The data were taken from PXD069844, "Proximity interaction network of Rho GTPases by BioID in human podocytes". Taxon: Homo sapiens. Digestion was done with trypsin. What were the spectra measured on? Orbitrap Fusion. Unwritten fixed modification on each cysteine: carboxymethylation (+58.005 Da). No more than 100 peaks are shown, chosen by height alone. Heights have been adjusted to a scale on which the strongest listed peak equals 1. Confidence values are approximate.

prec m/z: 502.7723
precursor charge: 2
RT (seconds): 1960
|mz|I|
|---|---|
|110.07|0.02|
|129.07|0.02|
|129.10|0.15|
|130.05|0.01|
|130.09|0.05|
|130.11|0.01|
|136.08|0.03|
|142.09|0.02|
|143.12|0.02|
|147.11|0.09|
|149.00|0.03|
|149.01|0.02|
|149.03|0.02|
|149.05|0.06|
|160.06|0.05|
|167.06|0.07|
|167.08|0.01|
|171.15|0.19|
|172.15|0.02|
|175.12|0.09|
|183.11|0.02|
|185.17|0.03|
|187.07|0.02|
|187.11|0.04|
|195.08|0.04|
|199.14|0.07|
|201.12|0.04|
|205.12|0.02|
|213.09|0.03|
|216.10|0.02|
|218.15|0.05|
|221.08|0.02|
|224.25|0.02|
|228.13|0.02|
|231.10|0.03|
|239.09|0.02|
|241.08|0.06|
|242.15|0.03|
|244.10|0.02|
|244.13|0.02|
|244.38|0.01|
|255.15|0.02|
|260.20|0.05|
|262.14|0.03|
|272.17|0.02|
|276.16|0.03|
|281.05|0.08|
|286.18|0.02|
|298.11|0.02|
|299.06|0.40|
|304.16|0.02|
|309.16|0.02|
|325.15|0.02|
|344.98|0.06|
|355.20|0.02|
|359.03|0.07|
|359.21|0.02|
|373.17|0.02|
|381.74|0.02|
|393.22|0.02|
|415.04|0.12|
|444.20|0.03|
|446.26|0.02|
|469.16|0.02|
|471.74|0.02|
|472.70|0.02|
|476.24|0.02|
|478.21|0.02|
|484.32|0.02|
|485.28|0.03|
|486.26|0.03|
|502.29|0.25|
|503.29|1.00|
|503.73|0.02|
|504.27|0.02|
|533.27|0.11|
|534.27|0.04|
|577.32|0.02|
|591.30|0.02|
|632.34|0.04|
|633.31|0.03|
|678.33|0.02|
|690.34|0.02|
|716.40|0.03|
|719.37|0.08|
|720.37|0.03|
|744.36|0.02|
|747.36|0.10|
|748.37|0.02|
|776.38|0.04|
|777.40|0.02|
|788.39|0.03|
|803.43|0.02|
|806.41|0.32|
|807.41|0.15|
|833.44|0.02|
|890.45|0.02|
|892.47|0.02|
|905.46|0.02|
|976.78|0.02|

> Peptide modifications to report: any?
The answer is no.

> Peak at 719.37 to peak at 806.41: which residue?
For a gap of 87.04, the match is serine (S), with residue mass 87.03.

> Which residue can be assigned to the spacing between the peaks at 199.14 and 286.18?
That is a gap of 87.04, so it matches serine (S) (residue mass 87.03).

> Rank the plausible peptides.
VVSSVSSSPR (confidence 99%)

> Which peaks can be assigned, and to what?
a2 171.15, a2 13C 172.15, y1 175.12, b2 199.14, y2-NH3 255.15, y2 272.17, b3 286.18, b4-H2O 355.20, y3 359.21, y5 533.27, y5 13C 534.27, y6 632.34, y7 719.37, y7 13C 720.37, y8-H2O 788.39, y8 806.41, y8 13C 807.41, y9 905.46

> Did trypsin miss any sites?
Zero.

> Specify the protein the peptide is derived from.
Lysine-specific demethylase 5A (KDM5A, P29375), residues 1324 to 1333.

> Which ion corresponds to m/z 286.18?
What appears at m/z 286.18 is b3, namely the first 3 residues (VVS), charge 1+.